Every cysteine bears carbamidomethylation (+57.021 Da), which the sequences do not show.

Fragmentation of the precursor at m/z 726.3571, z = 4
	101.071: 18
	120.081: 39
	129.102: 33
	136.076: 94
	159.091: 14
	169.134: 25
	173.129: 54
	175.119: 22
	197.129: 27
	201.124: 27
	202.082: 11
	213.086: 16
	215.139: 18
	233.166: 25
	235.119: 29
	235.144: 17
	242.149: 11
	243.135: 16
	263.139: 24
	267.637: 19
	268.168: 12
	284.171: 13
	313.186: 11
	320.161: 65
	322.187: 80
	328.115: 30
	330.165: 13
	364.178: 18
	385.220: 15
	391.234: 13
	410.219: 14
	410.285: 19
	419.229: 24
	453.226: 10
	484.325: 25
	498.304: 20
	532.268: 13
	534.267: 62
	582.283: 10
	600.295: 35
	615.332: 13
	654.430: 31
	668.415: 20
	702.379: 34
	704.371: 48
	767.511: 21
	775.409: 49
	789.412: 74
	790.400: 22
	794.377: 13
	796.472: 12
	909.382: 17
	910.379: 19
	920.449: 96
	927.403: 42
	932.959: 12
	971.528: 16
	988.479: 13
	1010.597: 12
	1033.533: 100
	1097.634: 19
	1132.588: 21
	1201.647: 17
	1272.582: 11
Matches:
#1 TVEAQMASDQTLNHEYLPVAGLPDFR (90%)
Mods: none; Elemental formula: C127H196N34O42S; Theoretical neutral mass: 2901.3967 Da; Precursor mass error: +0.9 ppm; Intensity explained: 33%; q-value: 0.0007; Precursor neutral mass: 2901.399 Da; Order not shown by the fragments: T1-V2, A4-L17, P18-V19, G21-L22, P23-D24
Annotated peaks:
	101.071: 18 (Imm-Q)
	120.081: 39 (Imm-F)
	129.102: 33 (none)
	136.076: 94 (Imm-Y)
	159.091: 14 (none)
	169.134: 25 (none)
	173.129: 54 (a2)
	175.119: 22 (y1)
	197.129: 27 (none)
	201.124: 27 (b2)
	202.082: 11 (none)
	213.086: 16 (none)
	215.139: 18 (none)
	233.166: 25 (none)
	235.119: 29 (none)
	235.144: 17 (none)
	242.149: 11 (int AGL)
	243.135: 16 (none)
	263.139: 24 (none)
	267.637: 19 (y4++)
	268.168: 12 (int PVA)
	284.171: 13 (none)
	313.186: 11 (none)
	320.161: 65 (none)
	322.187: 80 (y2)
	328.115: 30 (none)
	330.165: 13 (b3)
	364.178: 18 (none)
	385.220: 15 (none)
	391.234: 13 (none)
	410.219: 14 (none)
	410.285: 19 (none)
	419.229: 24 (none)
	453.226: 10 (none)
	484.325: 25 (none)
	498.304: 20 (none)
	532.268: 13 (none)
	534.267: 62 (y4)
	582.283: 10 (none)
	600.295: 35 (none)
	615.332: 13 (y11-H2O++)
	654.430: 31 (none)
	668.415: 20 (none)
	702.379: 34 (none)
	704.371: 48 (y6)
	767.511: 21 (none)
	775.409: 49 (y7)
	789.412: 74 (none)
	790.400: 22 (none)
	794.377: 13 (none)
	796.472: 12 (none)
	909.382: 17 (none)
	910.379: 19 (none)
	920.449: 96 (none)
	927.403: 42 (none)
	932.959: 12 (none)
	971.528: 16 (y9)
	988.479: 13 (none)
	1010.597: 12 (none)
	1033.533: 100 (none)
	1097.634: 19 (none)
	1132.588: 21 (none)
	1201.647: 17 (none)
	1272.582: 11 (none)

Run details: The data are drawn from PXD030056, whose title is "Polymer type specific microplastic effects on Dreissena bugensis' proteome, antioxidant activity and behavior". Sampled organism(s): Dreissena rostriformis bugensis. Digestive gland lysed in urea/thiourea/CHAPS buffer, sonicated, reduced, alkylated and trypsin-digested in solution; nano-LC on PepMap C18 (50 cm) with 170 min gradient; Q Exactive HF-X data-dependent acquisition, top 15. Experimental condition: material: digestive gland. Protease for the digest: trypsin. Data acquired on Q Exactive HF-X.